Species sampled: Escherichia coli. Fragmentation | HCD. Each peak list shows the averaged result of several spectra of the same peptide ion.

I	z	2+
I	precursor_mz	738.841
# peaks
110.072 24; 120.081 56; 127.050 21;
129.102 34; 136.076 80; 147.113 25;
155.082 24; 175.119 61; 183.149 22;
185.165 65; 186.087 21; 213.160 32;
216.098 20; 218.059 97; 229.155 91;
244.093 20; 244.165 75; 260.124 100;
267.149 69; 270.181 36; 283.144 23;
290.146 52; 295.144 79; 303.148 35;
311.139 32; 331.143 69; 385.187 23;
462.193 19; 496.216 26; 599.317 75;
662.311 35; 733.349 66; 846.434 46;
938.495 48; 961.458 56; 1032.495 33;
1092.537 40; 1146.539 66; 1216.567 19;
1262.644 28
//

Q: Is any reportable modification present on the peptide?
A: Yes, record carbamidomethylation on C1.

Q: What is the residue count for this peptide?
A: Residue count: 14.

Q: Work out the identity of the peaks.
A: y1 +R = 175.119, y2 +D = 290.146, y4 +GD = 462.193, y6 +SL = 662.311, y7 +A = 733.349, y8 +I = 846.434, y9 +D = 961.458, y10 +A = 1032.495, y11 +N = 1146.539, b2 +C(+57.02)G = 218.059, b3 +I = 331.143, a3 = 303.148

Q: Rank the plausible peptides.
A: C(+57.02)GINADIASLGDDR
ID confidence: 0.99